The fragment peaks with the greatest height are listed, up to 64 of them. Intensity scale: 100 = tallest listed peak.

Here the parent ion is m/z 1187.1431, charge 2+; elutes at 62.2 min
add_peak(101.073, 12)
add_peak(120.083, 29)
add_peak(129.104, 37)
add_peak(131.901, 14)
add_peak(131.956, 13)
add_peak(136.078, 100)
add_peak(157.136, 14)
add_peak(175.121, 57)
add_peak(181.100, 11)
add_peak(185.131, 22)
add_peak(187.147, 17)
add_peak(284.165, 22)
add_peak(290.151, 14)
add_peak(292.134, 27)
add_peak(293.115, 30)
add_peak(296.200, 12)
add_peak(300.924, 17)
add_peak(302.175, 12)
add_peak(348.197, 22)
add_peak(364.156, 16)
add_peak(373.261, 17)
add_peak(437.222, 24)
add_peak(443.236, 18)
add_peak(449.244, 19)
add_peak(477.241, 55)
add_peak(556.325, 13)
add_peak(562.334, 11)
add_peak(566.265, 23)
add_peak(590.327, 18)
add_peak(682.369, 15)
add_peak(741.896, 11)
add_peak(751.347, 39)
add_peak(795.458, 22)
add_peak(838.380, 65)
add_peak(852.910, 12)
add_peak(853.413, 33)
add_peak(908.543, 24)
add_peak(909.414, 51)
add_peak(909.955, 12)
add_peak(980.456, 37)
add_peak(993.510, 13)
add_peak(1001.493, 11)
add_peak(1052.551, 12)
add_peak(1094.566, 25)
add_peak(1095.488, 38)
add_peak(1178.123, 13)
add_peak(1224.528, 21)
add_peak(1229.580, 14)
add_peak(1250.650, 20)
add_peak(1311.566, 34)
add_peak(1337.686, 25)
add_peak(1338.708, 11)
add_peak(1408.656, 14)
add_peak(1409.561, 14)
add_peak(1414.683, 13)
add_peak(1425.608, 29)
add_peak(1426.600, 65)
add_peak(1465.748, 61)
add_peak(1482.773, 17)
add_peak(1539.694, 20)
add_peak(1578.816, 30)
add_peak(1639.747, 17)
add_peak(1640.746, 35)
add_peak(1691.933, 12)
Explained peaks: 175.12 -> y1, 373.26 -> y3, 993.51 -> y9, 1094.57 -> y10, 1250.65 -> y12, 1337.69 -> y13, 1465.75 -> y15, 1578.82 -> y16, 1691.93 -> y17, 682.37 -> b6, 795.46 -> b7, 908.54 -> b8, 1178.12 -> precursor-H2O^2+, 443.24 -> int. PTML, 556.33 -> int. PTMLI, 101.07 -> imm(Q), 120.08 -> imm(F)
Likeliest peptide: [Gln->pyro-Glu]-QLKPTMLIGASGVTGAFTEDVVR
ID confidence: probable, 90%
Modifications: cyclisation to pyroglutamate on the N-terminus; Elemental formula: C105H173N27O33S; Calculated mass: 2372.2410 Da; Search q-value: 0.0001; Measured neutral mass: 2372.272 Da; Order not fixed by the main ion series: Q1-M6, G9-A10, G12-V13, G15-D20
Looks chimeric with: LAYEINDFKDGFYQLVTINSEDAASGQEFDR (3+), giving 185.13 -> b2, 290.15 -> y2, 348.20 -> b3, 437.22 -> y3, 477.24 -> b4, 566.27 -> y4, 590.33 -> b5, 751.35 -> y6, 838.38 -> y7, 909.41 -> y8, 980.46 -> y9, 1095.49 -> y10, 1224.53 -> y11, 1311.57 -> y12, 1425.61 -> y13, 1639.75 -> y15

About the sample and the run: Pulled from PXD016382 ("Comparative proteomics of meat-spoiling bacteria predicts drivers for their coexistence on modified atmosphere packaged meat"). The enzyme used for digestion was trypsin. Acquired on Q Exactive HF-X with HCD.